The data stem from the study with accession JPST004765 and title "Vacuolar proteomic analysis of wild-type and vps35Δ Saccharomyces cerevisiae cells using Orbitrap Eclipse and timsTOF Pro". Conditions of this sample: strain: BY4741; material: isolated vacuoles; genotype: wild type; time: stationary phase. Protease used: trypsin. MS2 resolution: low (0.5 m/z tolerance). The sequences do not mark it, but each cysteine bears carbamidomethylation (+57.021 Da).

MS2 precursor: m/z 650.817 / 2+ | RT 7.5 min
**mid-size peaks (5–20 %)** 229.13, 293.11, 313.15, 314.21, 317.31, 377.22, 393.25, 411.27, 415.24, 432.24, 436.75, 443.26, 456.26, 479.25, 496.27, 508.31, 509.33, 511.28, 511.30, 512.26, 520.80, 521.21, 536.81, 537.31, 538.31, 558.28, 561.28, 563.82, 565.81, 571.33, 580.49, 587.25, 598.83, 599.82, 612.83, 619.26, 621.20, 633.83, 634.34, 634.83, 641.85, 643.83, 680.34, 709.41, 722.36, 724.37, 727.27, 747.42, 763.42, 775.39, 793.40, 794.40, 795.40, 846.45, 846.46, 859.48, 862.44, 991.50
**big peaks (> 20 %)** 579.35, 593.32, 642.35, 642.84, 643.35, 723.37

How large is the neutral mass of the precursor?
Using (m/z − 1.00728) × 2, the mass is 1299.619 Da.

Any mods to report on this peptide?
No.

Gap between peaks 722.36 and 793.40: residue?
A residue mass of 71.04, that of alanine (A), matches the observed gap of 71.04.

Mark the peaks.
411.27 y3
508.31 y4
579.35 y5
536.81 y9++
229.13 b2
456.26 b4
593.32 b5
722.36 b6
793.40 b7
991.50 b9
496.27 b9++
393.25 y3-H2O
775.39 b7-H2O
862.44 a8
641.85 prec-H2O++
580.49 y5 isotope

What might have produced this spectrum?
1) NNNLHEAPTYK (confidence 99%)

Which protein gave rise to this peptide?
Oxysterol-binding protein homolog 1 (SWH1, P35845), residues 275 to 285.

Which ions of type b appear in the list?
b2, b4, b5, b6, b7 and b9.

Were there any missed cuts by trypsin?
Missed sites: 0.